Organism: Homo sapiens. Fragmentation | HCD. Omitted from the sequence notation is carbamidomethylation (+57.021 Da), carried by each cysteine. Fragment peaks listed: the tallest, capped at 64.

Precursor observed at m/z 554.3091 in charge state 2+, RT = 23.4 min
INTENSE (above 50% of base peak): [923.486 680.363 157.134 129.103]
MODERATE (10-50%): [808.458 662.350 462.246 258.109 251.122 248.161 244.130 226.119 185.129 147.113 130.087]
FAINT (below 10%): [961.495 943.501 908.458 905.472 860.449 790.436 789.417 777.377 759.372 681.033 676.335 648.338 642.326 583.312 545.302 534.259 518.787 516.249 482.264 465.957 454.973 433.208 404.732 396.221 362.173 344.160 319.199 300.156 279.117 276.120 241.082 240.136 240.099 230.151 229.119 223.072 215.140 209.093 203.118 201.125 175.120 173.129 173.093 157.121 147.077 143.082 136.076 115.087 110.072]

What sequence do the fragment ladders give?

For the precursor at m/z 554.3091 in charge state 2+, the neutral mass is 1106.604 Da.

y ladder from the C-terminus, baseline water + proton = 19.018:
y1 147.113: +128.095 = K
y2 248.161: +101.048 = T
y3 319.199: +71.038 = A
y4 482.264: +163.065 = Y
y5 583.312: +101.048 = T
y6 680.363: +97.051 = P
y7 808.458: +128.095 = K
y8 923.486: +115.028 = D
Going from the last y ion to the whole peptide (MH+): 184.12 = a gap that may be A + L/I (this step gives no order)

b series, read from the N-terminus, starting from a proton (1.007):
b2 185.129: +184.122 = a gap that may be A + L/I (this step gives no order)
b3 300.156: +115.027 = D
b(n) 789.417: +489.261 = a gap, not read here
b(n) 860.449: +71.032 = A
b(n) 961.495: +101.046 = T
Beyond the last b ion, up to the whole peptide (MH+, less water): 128.11 = K

Together the steps give [184.122 Da]DKPTYATK, with each open stretch written as its mass.

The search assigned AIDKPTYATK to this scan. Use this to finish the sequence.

Gap 184.122 -> AI (184.121)
Total: 1106.597 Da calculated, 1106.604 Da from the precursor.

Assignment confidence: 99%
Explained peaks:
m/z 147.113: y1
m/z 248.161: y2
m/z 319.199: y3
m/z 482.264: y4
m/z 583.312: y5
m/z 680.363: y6
m/z 808.458: y7
m/z 404.732: y7++
m/z 923.486: y8
m/z 462.246: y8++
m/z 518.787: y9++
m/z 185.129: b2
m/z 300.156: b3
m/z 789.417: b7
m/z 860.449: b8
m/z 961.495: b9
m/z 129.103: y1-H2O
m/z 130.087: y1-NH3
m/z 230.151: y2-H2O
m/z 662.350: y6-H2O
m/z 396.221: y7-NH3++
m/z 905.472: y8-H2O
m/z 157.134: a2
m/z 545.302: precursor-H2O++
m/z 173.093: int(AT)
m/z 201.125: int(ID-CO)
m/z 229.119: int(ID)
m/z 244.130: int(DK)
m/z 344.160: int(PTY-H2O)
m/z 362.173: int(PTY)
m/z 433.208: int(PTYA)
m/z 534.259: int(PTYAT)
m/z 136.076: Imm-Y